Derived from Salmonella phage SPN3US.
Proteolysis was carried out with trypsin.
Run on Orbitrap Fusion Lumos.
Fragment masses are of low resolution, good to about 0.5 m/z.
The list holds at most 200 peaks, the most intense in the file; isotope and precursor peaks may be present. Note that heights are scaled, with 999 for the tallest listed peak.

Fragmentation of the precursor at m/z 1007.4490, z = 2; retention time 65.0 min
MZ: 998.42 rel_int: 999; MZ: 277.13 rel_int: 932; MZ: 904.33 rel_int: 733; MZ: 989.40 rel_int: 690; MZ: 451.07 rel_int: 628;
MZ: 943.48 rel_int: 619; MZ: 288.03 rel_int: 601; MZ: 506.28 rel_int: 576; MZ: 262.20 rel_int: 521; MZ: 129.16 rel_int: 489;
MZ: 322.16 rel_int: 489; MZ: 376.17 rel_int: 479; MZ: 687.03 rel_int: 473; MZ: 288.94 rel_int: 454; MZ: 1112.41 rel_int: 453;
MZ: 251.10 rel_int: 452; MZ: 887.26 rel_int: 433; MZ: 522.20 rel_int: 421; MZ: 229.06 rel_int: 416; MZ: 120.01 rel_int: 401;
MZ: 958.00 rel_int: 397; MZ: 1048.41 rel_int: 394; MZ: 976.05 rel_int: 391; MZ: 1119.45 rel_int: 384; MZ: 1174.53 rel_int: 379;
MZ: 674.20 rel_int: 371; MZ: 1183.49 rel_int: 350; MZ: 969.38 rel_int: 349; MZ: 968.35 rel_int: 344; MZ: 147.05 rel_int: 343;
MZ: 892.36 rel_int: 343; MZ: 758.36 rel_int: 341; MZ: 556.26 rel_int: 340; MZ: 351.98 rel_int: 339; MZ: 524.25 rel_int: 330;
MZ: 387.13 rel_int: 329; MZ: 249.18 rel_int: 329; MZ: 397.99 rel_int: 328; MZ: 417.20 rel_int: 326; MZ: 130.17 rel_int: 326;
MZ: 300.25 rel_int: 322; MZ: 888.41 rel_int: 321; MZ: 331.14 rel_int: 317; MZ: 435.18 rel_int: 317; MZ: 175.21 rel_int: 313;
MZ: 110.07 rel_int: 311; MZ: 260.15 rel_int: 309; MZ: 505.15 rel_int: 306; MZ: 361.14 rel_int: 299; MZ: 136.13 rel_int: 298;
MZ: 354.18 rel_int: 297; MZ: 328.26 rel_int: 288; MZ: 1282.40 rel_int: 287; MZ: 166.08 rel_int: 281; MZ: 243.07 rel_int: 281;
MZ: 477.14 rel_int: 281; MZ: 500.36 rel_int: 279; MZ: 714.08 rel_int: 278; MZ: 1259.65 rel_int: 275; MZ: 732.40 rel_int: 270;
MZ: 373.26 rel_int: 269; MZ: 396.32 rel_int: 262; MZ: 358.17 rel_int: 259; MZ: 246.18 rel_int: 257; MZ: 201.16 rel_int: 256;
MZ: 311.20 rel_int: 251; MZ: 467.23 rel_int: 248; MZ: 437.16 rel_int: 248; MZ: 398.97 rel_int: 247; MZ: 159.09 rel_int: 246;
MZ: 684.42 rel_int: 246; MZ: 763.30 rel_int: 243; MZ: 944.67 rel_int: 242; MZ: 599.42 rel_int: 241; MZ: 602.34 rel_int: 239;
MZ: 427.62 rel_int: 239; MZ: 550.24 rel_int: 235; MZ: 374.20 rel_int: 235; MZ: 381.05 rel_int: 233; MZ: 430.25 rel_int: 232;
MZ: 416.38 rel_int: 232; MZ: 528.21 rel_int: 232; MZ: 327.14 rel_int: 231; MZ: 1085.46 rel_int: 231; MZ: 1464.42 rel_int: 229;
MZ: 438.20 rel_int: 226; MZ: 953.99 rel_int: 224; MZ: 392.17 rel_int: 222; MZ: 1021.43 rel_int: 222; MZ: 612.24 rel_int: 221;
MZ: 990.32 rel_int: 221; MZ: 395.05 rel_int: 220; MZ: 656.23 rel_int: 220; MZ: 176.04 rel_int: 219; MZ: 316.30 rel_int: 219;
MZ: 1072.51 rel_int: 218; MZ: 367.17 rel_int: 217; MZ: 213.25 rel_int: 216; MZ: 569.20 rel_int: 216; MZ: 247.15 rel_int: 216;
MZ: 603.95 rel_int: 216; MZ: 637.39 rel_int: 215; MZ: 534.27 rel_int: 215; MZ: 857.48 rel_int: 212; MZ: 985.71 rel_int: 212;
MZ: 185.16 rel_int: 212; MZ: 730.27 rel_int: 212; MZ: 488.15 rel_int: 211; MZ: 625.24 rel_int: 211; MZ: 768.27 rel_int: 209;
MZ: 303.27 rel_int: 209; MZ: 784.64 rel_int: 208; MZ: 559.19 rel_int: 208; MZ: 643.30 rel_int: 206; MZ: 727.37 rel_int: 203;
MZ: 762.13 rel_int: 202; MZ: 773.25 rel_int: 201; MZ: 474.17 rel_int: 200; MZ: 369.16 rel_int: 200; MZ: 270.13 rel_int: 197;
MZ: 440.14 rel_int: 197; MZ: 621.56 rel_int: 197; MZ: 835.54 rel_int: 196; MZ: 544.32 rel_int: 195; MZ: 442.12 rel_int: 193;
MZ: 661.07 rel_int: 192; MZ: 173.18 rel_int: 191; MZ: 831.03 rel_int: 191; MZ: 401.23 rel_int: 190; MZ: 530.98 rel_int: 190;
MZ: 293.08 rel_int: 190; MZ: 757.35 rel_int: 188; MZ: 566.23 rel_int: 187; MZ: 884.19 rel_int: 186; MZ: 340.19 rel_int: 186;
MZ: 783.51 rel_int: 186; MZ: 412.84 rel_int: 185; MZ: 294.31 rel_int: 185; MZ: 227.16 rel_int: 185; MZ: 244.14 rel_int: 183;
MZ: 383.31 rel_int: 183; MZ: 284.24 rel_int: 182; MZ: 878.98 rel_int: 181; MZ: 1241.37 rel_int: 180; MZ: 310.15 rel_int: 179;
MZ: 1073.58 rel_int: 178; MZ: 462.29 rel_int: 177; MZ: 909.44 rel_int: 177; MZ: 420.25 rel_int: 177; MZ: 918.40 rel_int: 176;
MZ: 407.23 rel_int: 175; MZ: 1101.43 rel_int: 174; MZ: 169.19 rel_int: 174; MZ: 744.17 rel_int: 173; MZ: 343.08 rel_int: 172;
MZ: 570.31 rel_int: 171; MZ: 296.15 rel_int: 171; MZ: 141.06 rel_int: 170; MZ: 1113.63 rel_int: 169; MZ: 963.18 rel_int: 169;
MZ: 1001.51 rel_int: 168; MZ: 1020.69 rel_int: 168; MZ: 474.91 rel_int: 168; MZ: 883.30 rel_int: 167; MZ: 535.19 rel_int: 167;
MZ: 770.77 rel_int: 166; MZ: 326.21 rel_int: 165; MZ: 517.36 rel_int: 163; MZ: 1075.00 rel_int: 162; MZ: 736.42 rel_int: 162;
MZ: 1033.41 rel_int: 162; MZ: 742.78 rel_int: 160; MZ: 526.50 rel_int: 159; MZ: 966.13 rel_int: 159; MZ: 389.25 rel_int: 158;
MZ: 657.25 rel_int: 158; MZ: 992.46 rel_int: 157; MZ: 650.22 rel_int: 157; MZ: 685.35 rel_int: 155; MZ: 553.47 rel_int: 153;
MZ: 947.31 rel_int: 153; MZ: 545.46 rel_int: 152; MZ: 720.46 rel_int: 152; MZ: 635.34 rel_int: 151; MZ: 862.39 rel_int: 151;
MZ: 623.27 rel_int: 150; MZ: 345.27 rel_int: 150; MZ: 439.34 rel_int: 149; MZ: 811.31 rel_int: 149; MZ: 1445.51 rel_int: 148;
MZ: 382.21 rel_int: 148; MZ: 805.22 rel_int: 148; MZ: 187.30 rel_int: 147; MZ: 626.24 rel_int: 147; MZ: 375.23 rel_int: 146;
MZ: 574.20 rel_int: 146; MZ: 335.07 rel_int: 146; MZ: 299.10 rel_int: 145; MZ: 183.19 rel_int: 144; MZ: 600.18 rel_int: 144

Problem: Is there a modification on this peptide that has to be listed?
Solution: Yes. Modification list: oxidation on M11.

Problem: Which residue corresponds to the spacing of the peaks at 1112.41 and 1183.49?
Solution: The gap equals 71.08 and corresponds to alanine (A), which has a residue mass of 71.04.

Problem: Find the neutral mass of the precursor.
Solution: The expression (m/z − 1.00728) × 2 evaluates to 2012.883 Da.

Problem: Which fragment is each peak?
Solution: 136.13: immonium Y, 175.21: y1+, 249.18: a2+, 262.20: y2+, 277.13: b2+, 358.17: b3-H2O+, 361.14: y3+, 376.17: b3+, 505.15: b4+, 524.25: y4+, 650.22: b5-H2O+, 968.35: y8+, 998.42: precursor-H2O++, 1112.41: y10+, 1183.49: y11+

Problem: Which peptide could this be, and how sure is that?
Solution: FEVEYYAGSPM(ox)AEYVSR, probability 99%

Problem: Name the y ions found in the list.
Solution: y1, y2, y3, y4, y8, y10 and y11.

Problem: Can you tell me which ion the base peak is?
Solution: For m/z 998.42, the assignment is precursor-H2O++: the whole peptide after loss of water.

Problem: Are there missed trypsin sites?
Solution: None present.